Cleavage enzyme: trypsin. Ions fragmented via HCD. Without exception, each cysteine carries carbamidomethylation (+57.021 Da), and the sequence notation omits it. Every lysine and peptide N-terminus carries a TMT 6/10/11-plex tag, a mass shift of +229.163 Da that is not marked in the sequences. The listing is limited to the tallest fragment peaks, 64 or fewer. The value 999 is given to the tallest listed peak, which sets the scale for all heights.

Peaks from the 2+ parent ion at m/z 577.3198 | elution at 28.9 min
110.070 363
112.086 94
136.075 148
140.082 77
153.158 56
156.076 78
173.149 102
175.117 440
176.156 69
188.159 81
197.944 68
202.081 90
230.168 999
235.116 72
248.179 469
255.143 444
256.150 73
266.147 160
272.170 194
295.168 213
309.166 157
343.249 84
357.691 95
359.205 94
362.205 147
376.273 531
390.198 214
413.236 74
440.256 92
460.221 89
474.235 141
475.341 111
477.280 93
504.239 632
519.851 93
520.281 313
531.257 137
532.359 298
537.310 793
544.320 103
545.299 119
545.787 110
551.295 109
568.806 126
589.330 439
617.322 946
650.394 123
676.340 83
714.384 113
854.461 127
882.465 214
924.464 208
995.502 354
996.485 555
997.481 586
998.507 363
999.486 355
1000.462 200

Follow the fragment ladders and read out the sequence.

In neutral form, the 2+ precursor at m/z 577.3198 has a mass of 1152.625 Da.

y ions in order from the C-terminus, measured from water plus a proton (19.018):
y1 175.117: +156.099 = R
y2 272.170: +97.053 = P
y4 440.256: +168.086 = a gap consistent with A + P
y5 537.310: +97.054 = P
y6 650.394: +113.084 = L/I
Interval from the last y ion to the full peptide (MH+): 503.24 = a gap consistent with C(+57.02) + N, after taking off the terminal +229.16

b ions read from the N-terminal end; the starting point is a proton (1.007):
b1 390.198: +389.191 = C(+57.02) with the terminal +229.16
b2 504.239: +114.041 = N
b3 617.322: +113.083 = L/I
b? 882.465: +265.143 = an unresolved gap
MH+ less water exceeds the last b ion by 253.16, corresponding to a gap consistent with P + R

Combined: CNLP{168.086}PR. These steps give only the mass of each gap. I and L are not distinguished.

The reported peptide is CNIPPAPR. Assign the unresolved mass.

PA accounts for the 168.086 gap (calc. 168.090).
Total: 1152.628 Da calculated, 1152.625 Da from the precursor.

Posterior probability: 0.99
Fragment matches: 175.117 y1 +R | 272.170 y2 +P | 440.256 y4 +PA | 537.310 y5 +P | 650.394 y6 +I | 390.198 b1 +C | 504.239 b2 +N | 617.322 b3 +I | 882.465 b6 +PPA | 255.143 y2-17 | 520.281 y5-17 | 362.205 a1 | 589.330 a3 | 568.806 prec-17^2 | 266.147 int. PPA | 112.086 Imm-R-17 | 230.168 tag ion